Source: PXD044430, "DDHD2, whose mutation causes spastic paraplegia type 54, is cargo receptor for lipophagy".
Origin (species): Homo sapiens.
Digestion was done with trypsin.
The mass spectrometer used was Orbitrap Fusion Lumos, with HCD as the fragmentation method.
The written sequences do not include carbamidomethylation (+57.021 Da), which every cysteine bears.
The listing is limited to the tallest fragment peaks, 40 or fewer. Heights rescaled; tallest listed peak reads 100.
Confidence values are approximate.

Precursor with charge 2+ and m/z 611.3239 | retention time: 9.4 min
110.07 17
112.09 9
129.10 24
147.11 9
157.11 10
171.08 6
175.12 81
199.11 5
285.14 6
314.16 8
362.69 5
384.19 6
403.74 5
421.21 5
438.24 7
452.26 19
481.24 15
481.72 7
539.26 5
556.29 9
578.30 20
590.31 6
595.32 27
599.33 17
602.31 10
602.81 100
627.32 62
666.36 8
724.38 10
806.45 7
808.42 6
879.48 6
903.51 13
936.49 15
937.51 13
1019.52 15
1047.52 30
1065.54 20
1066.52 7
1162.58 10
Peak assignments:
- parent-NH3++, 602.81
- y1, 175.12
- b7, 627.32
- b11, 1047.52
- y5, 595.32
- y11, 1065.54
- y5-NH3, 578.30
- a7, 599.33
- y10, 936.49
- a11, 1019.52
- y4-NH3, 481.24
- y1-H2O, 157.11
- b8, 724.38
- parent-H2O++, 602.31
- imm(R-NH3), 112.09
- b6, 556.29
- y6, 666.36
- b7++, 314.16
- y8, 808.42
- y9, 879.48
- y3-NH3, 384.19
- b8++, 362.69
- b6-NH3, 539.26
- internal PPPE, 421.21
Suggested sequence: REGAAAAPPPER (0.99)
Modifications: none
Elemental formula: C51H84N18O17
Calculated monoisotopic mass: 1220.6262 Da
Share of listed intensity explained: 76%
Bond coverage: 8 of 11
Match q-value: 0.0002
Organism: Homo sapiens